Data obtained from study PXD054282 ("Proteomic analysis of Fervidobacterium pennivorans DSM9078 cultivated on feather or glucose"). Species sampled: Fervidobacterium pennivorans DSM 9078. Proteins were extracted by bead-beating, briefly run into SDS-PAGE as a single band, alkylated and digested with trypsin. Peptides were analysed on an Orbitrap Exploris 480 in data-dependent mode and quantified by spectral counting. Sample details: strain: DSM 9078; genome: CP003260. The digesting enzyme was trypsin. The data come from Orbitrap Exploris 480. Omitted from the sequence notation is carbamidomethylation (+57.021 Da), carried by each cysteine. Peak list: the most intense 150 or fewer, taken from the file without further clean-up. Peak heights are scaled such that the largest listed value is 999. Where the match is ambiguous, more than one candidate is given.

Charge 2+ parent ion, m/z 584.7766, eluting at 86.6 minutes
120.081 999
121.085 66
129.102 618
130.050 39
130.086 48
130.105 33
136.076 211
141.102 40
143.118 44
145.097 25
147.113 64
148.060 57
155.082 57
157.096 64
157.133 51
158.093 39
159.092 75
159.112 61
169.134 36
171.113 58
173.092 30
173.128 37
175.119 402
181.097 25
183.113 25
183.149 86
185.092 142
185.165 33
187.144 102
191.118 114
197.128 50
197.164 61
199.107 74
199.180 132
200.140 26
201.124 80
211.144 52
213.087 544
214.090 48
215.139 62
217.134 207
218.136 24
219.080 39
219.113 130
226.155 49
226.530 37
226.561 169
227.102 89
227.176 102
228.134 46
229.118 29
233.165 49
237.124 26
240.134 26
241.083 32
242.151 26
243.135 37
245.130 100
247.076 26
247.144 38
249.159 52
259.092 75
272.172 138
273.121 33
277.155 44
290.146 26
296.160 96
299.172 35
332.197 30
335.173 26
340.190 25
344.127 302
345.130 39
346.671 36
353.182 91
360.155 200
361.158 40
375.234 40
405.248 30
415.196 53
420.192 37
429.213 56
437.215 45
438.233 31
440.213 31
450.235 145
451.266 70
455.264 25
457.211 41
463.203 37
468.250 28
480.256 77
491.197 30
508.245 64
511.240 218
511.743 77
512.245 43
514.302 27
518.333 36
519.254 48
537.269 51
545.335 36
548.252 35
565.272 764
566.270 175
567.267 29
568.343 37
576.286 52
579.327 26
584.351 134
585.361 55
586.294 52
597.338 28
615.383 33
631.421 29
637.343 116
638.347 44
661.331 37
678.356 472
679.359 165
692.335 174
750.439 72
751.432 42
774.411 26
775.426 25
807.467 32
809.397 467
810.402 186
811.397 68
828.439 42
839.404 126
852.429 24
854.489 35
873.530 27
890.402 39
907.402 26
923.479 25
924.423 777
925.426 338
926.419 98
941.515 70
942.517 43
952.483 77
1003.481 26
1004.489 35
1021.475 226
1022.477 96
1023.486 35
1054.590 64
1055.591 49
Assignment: FPDMLGAFDR (0.99)
Mods: none
Elemental formula: C53H77N13O15S
Theoretical neutral mass: 1167.5383 Da
Error: +0.3 ppm
Intensity explained: 54%
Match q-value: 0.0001
Protein match: Purine nucleoside phosphorylase (Ferpe_0787, H9UBL1)
Protein's organism: Fervidobacterium pennivorans
Observed mass: 1167.539 Da
Stretches of unproven order: G6-A7
Peak labels: [(120.08, "Imm-F"), (924.42, "y8"), (565.27, "y5"), (213.09, "internal PD"), (678.36, "y6"), (809.40, "y7"), (175.12, "y1"), (925.43, "y8 iso1"), (344.13, "internal PDM"), (1021.48, "y9"), (511.24, "y9^2"), (217.13, "a2"), (360.16, "b3"), (810.40, "y7 iso1"), (679.36, "y6 iso1"), (185.09, "internal PD-28"), (219.11, "internal AF"), (191.12, "internal AF-28"), (245.13, "b2"), (1022.48, "y9 iso1"), (511.74, "y9^2 iso1"), (121.09, "Imm-F iso1"), (171.11, "internal LG"), (214.09, "internal PD iso1"), (437.22, "y3"), (143.12, "internal LG-28"), (512.25, "y9^2 iso2"), (457.21, "internal PDML"), (361.16, "b3 iso1"), (219.08, "internal DM-28"), (345.13, "internal PDM iso1"), (158.09, "y1-17"), (463.20, "a4"), (661.33, "y6-17"), (1023.49, "y9 iso2"), (273.12, "y2-17"), (491.20, "b4"), (907.40, "y8-17"), (247.08, "internal DM"), (242.15, "internal LGA"), (290.15, "y2"), (218.14, "a2 iso1")]